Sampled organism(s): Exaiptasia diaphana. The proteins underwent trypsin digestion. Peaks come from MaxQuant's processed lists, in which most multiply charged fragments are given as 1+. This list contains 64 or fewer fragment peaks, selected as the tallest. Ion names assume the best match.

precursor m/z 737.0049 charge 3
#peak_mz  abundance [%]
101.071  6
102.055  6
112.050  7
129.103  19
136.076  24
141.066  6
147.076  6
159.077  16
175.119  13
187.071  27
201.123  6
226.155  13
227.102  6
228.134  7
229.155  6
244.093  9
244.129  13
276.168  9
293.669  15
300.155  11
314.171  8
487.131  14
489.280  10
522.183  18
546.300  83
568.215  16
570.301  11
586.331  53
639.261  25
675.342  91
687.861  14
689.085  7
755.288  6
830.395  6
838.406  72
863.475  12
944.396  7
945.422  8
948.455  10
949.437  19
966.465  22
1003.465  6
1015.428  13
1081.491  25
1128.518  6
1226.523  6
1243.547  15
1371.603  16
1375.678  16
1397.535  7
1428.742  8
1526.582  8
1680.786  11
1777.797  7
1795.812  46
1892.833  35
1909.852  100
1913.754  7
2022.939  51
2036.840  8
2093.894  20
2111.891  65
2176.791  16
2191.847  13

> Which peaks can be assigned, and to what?
175.119 [y1 +R] | 276.168 [y2 +T] | 489.280 [y4 +NV] | 546.300 [y5 +G] | 675.342 [y6 +E] | 838.406 [y7 +Y] | 966.465 [y8 +Q] | 1081.491 [y9 +D] | 1680.786 [y14] | 1795.812 [y15 +D] | 1909.852 [y16 +N] | 2022.939 [y17 +L] | 187.071 [b2 +GE] | 300.155 [b3 +L] | 1015.428 [b9] | 1128.518 [b10 +L] | 1243.547 [b11 +D] | 1371.603 [b12 +Q] | 948.455 [y8-H2O] | 949.437 [y8-NH3] | 1777.797 [y15-H2O] | 1892.833 [y16-NH3] | 1003.465 [y17-NH3++] | 755.288 [b7-NH3] | 1226.523 [b11-NH3] | 159.077 [a2] | 201.123 [int VT] | 228.134 [int LN] | 244.093 [int NE] | 244.129 [int KD] | 101.071 [Imm-Q] | 102.055 [Imm-E] | 136.076 [Imm-Y]

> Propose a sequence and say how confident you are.
#1 GELNDNEKDLDQYEGNVTR, probability 99%